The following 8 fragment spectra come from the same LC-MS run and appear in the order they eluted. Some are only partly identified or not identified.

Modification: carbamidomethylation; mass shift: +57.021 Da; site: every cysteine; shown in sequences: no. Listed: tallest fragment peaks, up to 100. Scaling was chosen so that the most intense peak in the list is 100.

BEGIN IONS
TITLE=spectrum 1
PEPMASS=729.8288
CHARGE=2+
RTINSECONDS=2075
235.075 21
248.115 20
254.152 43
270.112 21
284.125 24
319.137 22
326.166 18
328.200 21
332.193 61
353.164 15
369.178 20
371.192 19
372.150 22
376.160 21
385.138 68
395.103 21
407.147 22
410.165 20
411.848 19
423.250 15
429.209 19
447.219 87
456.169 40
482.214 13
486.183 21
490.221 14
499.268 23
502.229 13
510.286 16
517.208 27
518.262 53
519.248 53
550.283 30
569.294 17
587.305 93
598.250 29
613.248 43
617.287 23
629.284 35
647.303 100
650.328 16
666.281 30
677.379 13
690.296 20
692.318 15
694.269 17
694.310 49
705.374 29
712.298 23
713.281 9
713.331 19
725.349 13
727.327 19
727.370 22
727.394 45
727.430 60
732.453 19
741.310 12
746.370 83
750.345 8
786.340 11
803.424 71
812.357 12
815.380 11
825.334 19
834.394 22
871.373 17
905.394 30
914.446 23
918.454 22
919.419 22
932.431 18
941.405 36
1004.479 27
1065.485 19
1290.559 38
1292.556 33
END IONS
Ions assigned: nothing assigned
Possible sequences: none found

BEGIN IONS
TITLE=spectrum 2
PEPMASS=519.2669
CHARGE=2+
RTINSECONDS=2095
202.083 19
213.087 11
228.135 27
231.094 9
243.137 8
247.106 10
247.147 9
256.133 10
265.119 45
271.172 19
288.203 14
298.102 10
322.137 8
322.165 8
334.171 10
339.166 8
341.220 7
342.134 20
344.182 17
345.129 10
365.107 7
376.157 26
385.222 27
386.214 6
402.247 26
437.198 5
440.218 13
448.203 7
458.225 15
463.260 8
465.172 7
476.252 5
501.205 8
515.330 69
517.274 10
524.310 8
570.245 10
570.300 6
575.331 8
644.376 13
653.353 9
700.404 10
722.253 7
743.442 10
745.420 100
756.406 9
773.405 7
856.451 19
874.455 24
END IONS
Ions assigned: y2 +LR at 288.203, y3 +N at 402.247, y4 +L at 515.330, y5 +E at 644.376, y6 +T at 745.420, y7 +E at 874.455, y2-NH3 at 271.172, y3-NH3 at 385.222, y7-H2O at 856.451, a2 at 265.119, internal LN at 228.135, internal LNL at 341.220, internal TEL at 344.182, internal TELN at 458.225
Possible sequences: {"YETELNLR": "confident, 99%"}

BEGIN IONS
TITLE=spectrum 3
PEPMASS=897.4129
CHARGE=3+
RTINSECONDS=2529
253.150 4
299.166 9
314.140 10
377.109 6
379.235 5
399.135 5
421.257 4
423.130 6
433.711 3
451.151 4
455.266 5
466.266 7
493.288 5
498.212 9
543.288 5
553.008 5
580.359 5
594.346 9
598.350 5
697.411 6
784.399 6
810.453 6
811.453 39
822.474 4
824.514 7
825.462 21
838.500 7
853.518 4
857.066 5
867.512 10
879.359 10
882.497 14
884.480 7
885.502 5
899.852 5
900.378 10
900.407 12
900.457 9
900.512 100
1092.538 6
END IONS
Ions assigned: nothing assigned
Possible sequences: not identified

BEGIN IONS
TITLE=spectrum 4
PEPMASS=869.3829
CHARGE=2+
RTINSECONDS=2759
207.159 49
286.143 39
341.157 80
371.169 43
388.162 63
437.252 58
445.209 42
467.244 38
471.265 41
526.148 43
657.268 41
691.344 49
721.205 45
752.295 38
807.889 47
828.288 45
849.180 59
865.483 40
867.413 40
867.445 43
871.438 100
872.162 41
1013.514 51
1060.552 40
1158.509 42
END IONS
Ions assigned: nothing assigned
Possible sequences: none found

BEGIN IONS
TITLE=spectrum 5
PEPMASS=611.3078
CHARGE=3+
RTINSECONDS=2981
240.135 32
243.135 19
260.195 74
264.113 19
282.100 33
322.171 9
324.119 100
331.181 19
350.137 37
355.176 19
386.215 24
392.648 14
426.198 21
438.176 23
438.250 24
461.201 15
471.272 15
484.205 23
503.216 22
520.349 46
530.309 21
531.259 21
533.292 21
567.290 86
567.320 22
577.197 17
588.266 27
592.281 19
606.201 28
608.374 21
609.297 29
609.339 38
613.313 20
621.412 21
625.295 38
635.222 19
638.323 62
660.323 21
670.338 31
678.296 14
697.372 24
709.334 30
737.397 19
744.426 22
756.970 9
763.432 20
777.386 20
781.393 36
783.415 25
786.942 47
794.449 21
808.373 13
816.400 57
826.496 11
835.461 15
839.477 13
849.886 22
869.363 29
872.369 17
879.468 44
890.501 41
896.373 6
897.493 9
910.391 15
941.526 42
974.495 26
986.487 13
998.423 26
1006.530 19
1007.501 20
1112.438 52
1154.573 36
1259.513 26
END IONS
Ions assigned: nothing assigned
Possible sequences: none found

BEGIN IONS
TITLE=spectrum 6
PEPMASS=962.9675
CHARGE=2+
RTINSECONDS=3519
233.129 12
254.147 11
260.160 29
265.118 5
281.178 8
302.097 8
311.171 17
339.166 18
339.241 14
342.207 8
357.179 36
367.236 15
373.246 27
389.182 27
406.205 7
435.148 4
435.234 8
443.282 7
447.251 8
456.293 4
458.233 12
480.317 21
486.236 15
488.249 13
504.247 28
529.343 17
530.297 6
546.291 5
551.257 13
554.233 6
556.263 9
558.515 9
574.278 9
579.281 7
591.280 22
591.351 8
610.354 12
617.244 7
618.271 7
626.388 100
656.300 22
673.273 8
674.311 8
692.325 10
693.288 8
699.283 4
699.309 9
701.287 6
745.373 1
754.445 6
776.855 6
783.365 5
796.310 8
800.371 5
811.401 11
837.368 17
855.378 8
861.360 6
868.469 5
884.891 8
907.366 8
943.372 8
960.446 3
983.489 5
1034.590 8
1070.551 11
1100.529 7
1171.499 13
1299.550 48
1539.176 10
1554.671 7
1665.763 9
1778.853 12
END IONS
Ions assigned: nothing assigned
Possible sequences: no peptide assigned

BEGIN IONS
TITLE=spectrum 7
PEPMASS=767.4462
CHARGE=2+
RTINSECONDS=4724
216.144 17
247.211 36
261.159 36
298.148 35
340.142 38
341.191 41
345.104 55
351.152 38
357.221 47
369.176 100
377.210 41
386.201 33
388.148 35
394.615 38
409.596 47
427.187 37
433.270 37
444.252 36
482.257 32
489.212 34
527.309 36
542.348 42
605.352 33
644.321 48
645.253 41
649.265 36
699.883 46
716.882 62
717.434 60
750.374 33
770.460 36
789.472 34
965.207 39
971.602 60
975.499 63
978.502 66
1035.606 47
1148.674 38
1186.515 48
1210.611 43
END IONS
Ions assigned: y5 at 605.352, y7 +AL at 789.472, y9 +FV at 1035.606, y10 +I at 1148.674, b4 at 386.201, y9-CH4SO at 971.602, b4-NH3 at 369.176, b5-NH3 at 482.257
Possible sequences: {"SQVAIFVALAM[+15.9949]VLR": "possible, 50%"}

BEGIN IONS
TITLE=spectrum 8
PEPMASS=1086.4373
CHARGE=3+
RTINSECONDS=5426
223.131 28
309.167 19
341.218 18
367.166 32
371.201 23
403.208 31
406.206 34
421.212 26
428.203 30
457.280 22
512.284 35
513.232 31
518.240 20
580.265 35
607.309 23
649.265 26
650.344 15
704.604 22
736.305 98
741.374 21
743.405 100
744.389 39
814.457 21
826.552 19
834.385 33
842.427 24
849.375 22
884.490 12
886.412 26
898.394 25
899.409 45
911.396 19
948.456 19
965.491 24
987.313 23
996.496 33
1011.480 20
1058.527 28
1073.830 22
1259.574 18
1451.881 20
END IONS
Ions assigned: nothing assigned
Possible sequences: no confident match

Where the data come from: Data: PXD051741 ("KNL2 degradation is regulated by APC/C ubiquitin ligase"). The sample was prepared from Arabidopsis thaliana. The sample was digested using trypsin. Acquisition instrument: maXis.